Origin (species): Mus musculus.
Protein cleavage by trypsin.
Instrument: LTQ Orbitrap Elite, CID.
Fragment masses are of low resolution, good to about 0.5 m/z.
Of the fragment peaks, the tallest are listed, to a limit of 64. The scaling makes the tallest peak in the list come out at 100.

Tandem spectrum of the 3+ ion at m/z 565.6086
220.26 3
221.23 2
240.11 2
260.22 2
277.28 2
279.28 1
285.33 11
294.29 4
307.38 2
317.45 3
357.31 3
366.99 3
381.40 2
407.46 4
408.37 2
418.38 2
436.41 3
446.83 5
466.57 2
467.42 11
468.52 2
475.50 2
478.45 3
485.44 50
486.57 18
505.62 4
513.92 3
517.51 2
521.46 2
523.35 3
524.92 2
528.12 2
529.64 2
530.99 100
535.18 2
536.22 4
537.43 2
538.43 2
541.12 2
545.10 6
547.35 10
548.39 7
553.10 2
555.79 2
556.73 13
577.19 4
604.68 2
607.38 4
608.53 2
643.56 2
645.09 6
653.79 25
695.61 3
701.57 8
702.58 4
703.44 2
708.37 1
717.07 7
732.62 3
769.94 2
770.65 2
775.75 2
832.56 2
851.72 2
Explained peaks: 436.41 = y3; 732.62 = y6; 545.10 = y10++; 645.09 = y12++; 701.57 = y13++; 294.29 = b2; 407.46 = b3; 478.45 = b4; 607.38 = b5; 530.99 = b10++; 547.35 = y4-NH3; 608.53 = b5 M+1
Sequence: (+57.02)-VHLAEPSGDPAKEC(+57.02)K (tentative); or VH(+57.02)LAEPSGDPAKEC(+57.02)K (doubtful)
Protein: 14 kDa phosphohistidine phosphatase (Phpt1, Q9DAK9) | Organism: Mus musculus